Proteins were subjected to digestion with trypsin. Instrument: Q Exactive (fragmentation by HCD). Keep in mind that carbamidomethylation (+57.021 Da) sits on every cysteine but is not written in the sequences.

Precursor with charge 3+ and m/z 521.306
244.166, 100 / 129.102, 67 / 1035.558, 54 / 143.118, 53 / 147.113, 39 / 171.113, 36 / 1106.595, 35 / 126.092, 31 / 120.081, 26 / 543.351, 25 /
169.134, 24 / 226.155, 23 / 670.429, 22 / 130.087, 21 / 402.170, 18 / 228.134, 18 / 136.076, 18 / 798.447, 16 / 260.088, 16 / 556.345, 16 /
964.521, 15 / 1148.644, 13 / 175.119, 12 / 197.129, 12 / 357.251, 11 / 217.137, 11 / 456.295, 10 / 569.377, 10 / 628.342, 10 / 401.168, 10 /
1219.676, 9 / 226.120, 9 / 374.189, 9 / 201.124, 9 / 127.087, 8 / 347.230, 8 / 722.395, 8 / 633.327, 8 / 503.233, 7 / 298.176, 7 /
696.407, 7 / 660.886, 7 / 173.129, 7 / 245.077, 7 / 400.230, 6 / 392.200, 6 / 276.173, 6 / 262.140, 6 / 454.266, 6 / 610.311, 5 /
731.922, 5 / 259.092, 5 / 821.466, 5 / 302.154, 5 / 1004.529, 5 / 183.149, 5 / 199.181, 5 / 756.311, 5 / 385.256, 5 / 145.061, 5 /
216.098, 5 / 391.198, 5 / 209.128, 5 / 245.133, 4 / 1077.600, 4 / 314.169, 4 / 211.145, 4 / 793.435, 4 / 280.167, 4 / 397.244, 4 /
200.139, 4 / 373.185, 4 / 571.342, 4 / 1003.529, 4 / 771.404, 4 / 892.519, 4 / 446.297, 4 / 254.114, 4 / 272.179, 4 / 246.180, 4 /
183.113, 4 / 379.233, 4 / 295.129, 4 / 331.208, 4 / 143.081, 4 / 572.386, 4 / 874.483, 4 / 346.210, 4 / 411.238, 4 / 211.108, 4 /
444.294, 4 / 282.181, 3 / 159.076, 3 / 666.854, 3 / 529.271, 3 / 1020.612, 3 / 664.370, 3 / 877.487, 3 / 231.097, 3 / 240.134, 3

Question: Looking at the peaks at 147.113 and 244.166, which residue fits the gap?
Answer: Subtraction gives 97.053, which matches the residue mass of proline (P) (97.053).

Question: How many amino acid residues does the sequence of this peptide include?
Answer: Length: 16 residues.

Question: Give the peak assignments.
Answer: {"y(1) +K": 147.113, "y(2) +P": 244.166, "y(3) +I": 357.251, "y(5) +VD": 571.342, "y(10)": 1020.612, "y(13)^2 +SGR": 660.886, "y(14)^2 +A": 696.407, "y(15)^2 +A": 731.922, "b(2) +VA": 171.113, "b(9)": 793.435, "y(1)-18": 129.102, "y(1)-17": 130.087, "y(2)-18": 226.155, "y(4)-18": 454.266, "b(10)-18": 874.483, "a(2)": 143.118, "int ASG": 216.098, "int VVD": 314.169}

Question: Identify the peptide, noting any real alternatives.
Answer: VAASGRPGPVVVDIPK
Chance of being right: 99%

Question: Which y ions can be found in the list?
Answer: y1, y2, y3, y5, y10, y13, y14 and y15.

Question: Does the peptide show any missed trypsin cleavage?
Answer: None were missed.